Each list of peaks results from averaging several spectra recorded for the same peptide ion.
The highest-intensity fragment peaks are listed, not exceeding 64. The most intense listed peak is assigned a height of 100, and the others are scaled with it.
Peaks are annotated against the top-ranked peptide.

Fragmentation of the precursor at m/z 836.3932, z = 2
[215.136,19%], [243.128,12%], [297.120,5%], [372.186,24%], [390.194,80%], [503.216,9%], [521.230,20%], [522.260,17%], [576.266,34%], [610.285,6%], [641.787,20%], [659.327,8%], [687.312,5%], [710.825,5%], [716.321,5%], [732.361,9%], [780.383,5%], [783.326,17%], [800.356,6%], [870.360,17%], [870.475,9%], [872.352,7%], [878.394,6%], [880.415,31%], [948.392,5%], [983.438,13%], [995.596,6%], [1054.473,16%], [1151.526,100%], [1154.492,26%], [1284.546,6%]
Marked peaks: 783.326 -> y7+ | 870.360 -> y8+ +S | 983.438 -> y9+ +L | 1054.473 -> y10+ +A | 1151.526 -> y11+ +P | 576.266 -> y11++ | 641.787 -> y12++ +M | 243.128 -> b2+ +EI | 390.194 -> b3+ +F | 521.230 -> b4+ +M | 372.186 -> b3-H2O+ | 215.136 -> a2+
Rank 1: EIFMPALSSTMMEGK
Confidence: secure
Mods: none; Explained intensity: 68%

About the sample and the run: The sample comes from Zea mays. Peptide fragmentation: CID.